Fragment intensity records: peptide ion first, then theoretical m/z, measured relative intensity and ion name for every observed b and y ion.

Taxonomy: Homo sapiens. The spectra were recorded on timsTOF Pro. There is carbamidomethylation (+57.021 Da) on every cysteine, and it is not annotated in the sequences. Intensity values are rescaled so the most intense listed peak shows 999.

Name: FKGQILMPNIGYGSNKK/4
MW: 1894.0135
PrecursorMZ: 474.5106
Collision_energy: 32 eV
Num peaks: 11
389.251 517 y3
458.260 545 b8++
461.251 361 b4
490.762 588 y9++
533.304 446 y5
574.335 999 b5
687.419 432 b6
696.367 893 y6
753.389 553 y7
866.473 567 y8
980.516 489 y9

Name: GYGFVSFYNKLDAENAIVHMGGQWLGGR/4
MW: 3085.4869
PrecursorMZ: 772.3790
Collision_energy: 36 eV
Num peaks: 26
278.114 682 b3
289.162 809 y3
425.182 833 b4
549.767 919 y10++
588.325 349 y5
599.301 999 y11++
655.843 983 y12++
748.383 523 y14++
773.405 912 y7
796.375 634 b14++
812.904 872 y15++
830.427 595 y8
848.423 793 y16++
888.915 943 b16++
905.936 761 y17++
921.414 71 b8
961.467 285 y9
962.478 484 y18++
1026.526 71 y19++
1035.457 357 b9
1063.521 71 b19++
1083.547 491 y20++
1098.526 357 y10
1197.595 389 y11
1238.613 840 y22++
1282.129 349 y23++

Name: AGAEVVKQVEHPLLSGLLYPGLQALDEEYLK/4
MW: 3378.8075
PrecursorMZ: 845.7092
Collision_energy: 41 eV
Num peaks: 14
527.282 749 b6
611.322 693 y10++
679.875 193 b13++
681.345 72 y5
688.359 572 y12++
736.417 403 b14++
808.444 403 b16++
864.986 991 b17++
909.456 508 y7
921.528 999 b18++
980.494 838 y8
1003.060 540 b19++
1080.097 637 b21++
1278.658 387 y11

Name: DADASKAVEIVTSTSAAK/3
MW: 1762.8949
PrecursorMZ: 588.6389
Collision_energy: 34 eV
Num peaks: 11
373.135 584 b4
376.219 744 y4
564.299 867 y6
588.262 320 b6
659.299 339 b7
665.346 763 y7
758.368 236 b8
764.415 594 y8
887.411 961 b9
1006.542 877 y10
1176.647 999 y12

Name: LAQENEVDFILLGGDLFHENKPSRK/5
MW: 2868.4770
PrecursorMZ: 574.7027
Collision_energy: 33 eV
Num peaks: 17
442.230 388 b4
487.299 669 y4
498.273 933 y8++
628.349 999 y10++
685.315 570 b6
685.862 677 y11++
714.373 694 y12++
729.437 818 y6
742.884 487 y13++
799.426 446 y14++
855.968 883 y15++
858.479 405 y7
899.411 339 b8
995.538 561 y8
1046.479 603 b9
1142.607 272 y9
1255.691 371 y10

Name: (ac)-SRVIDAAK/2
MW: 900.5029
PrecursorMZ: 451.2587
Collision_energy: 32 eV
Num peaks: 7
289.187 620 y3
385.219 999 b3
498.303 161 b4
613.330 605 b5
684.367 373 b6
755.405 288 b7
772.468 242 y7

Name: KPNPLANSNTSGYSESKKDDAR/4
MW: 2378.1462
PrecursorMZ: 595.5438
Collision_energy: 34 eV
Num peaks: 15
361.183 653 y3
410.220 999 y7++
476.210 904 y4
518.257 716 y9++
550.335 480 b5
604.305 393 y5
621.372 637 b6
671.815 708 y12++
722.339 621 y13++
732.400 621 y6
735.415 283 b7
819.432 818 y7
948.474 637 y8
1035.506 362 y9
1037.537 566 b10

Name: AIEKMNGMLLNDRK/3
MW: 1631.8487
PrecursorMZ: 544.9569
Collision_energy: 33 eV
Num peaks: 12
303.214 975 y2
418.241 987 y3
532.284 833 y4
573.307 571 b5
645.368 951 y5
660.350 880 y11++
744.371 999 b7
758.452 749 y6
875.411 678 b8
889.492 523 y7
1060.557 606 y9
1191.597 928 y10